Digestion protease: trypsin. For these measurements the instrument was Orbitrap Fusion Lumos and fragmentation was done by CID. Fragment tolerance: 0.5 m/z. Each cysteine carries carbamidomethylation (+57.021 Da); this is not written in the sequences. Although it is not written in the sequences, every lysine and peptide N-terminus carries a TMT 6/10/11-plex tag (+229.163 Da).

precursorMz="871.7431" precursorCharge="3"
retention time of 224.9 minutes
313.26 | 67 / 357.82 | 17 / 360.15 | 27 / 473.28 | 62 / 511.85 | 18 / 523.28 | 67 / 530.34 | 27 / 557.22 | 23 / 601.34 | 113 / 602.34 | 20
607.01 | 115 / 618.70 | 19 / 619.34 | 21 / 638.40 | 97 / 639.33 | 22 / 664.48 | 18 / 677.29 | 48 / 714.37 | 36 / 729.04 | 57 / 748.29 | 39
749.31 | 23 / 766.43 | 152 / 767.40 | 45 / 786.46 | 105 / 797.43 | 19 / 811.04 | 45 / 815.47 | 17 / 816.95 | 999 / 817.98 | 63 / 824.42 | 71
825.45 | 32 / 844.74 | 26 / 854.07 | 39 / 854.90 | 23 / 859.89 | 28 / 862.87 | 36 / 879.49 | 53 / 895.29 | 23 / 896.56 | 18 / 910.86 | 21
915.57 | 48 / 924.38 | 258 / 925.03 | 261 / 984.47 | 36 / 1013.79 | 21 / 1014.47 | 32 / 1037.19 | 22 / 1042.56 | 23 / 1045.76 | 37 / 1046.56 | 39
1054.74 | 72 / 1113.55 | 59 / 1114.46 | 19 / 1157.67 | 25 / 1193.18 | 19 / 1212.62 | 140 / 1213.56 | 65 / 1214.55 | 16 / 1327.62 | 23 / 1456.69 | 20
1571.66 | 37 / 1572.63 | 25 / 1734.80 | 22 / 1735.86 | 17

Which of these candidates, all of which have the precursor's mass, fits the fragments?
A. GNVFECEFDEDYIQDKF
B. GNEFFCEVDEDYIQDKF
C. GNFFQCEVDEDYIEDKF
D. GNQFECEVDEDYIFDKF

Answer: B

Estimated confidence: secure, 99%
Annotated peaks:
523.28 → y2
638.40 → y3
766.43 → y4
879.49 → y5
1157.67 → y7
530.34 → b3
677.29 → b4
824.42 → b5
984.47 → b6
1113.55 → b7
1212.62 → b8
607.01 → b8^2
1327.62 → b9
1456.69 → b10
729.04 → b10^2
1571.66 → b11
786.46 → b11^2
1734.80 → b12
924.38 → b13^2
816.95 → b16^3
915.57 → b13-H2O^2
639.33 → y3 isotope
767.40 → y4 isotope
825.45 → b5 isotope
1114.46 → b7 isotope
1213.56 → b8 isotope
1572.63 → b11 isotope
1735.86 → b12 isotope